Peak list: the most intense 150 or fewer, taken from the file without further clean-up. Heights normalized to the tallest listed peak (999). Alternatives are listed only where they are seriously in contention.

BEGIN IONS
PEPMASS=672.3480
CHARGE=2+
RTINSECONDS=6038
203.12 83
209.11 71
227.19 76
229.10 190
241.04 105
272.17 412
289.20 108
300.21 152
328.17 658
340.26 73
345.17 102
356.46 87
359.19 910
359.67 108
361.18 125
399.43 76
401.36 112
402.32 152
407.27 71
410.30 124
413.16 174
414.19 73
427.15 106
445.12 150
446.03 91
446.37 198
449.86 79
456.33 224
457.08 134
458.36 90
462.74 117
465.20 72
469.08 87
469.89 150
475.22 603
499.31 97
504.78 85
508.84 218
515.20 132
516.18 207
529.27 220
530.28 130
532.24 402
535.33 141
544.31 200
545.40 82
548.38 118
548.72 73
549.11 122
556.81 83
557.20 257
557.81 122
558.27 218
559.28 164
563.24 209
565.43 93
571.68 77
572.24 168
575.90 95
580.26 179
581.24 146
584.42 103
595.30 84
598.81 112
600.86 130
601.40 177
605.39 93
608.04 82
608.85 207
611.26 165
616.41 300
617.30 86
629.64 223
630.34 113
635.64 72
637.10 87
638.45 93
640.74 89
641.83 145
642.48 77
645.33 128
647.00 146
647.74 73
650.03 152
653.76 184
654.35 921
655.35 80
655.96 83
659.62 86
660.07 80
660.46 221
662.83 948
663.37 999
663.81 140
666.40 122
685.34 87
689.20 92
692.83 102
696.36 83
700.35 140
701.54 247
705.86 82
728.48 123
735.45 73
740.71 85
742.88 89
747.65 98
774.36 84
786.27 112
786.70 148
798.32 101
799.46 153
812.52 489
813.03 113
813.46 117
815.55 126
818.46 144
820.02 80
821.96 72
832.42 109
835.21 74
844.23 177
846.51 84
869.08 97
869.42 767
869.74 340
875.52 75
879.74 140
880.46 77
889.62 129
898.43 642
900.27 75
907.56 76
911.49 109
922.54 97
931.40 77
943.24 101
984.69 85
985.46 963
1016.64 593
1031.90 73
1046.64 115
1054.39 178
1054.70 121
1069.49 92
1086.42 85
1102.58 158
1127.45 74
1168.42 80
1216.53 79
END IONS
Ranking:
  [Formyl]-AEVFGPVGLSSPR - strong
Elemental formula: C60H94N16O19; Precursor mass error: -5.0 ppm; Matched intensity: 33%; Bonds covered: 9 of 12; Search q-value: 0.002; Taxon: Prymnesium parvum; Residues the ladder does not order: A1-E2, P6-V7, P12-R13
Fragment assignments: y2 = 272.17, y3 = 359.19, y4 = 446.37, y5 = 559.28, y6 = 616.41, y8 = 812.52, y9 = 869.42, y10 = 1016.64, b2 = 229.10, b3 = 328.17, b4 = 475.22, b5 = 532.24, b9 = 898.43, b10 = 985.46, b6-H2O = 611.26, b9-H2O = 880.46, precursor-H2O++ = 663.37, y6 13C = 617.30

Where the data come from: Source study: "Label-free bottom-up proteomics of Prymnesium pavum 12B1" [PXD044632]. Origin (species): Prymnesium parvum. Sample conditions: strain: 12B1; material: lyophilized cell pellet; extract: tryptic peptides (urea/SDS lysate). Protease used: trypsin. The instrument in this experiment was Orbitrap Fusion; ions were fragmented by CID. MS2 resolution: low (0.5 m/z tolerance).